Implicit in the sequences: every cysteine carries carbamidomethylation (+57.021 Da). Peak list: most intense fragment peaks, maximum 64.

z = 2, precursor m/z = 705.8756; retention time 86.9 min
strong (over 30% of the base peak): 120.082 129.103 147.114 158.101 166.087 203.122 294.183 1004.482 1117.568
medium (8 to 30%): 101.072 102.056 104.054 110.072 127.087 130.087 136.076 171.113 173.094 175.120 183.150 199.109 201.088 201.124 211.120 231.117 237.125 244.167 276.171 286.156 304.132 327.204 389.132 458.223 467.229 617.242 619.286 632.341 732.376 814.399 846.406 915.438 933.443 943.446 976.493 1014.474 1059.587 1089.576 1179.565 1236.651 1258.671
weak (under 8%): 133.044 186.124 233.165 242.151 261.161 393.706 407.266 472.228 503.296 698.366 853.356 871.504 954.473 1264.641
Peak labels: {"y1 +K": 147.11, "y2 +F": 294.18, "y3 +L": 407.27, "b5": 619.29, "b6 +I": 732.38, "b7 +N": 846.41, "b8 +S": 933.44, "b8^2+": 467.23, "b9 +A": 1004.48, "b10 +L": 1117.57, "b11 +F": 1264.64, "y1-H2O": 129.10, "y1-NH3": 130.09, "y2-H2O": 276.17, "b2-NH3": 211.12, "b8-H2O": 915.44, "b8-H2O^2+": 458.22, "a9": 976.49, "a10": 1089.58, "a11": 1236.65, "immonium E": 102.06, "immonium F": 120.08}
Call: ARFEDINSALFK (almost certain)
PTMs: none
Chemical formula: C64H99N17O19
Calculated monoisotopic mass: 1409.7303 Da
Precursor error: +4.5 ppm
Matched intensity: 49%
Backbone bonds with an ion: 7 of 11
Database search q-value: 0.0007
Taxon: Candida albicans

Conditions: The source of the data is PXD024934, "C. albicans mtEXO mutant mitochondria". The material is from Candida albicans. Digestion enzyme: trypsin. The measurements used LTQ Orbitrap Elite as the mass spectrometer and HCD for fragmentation.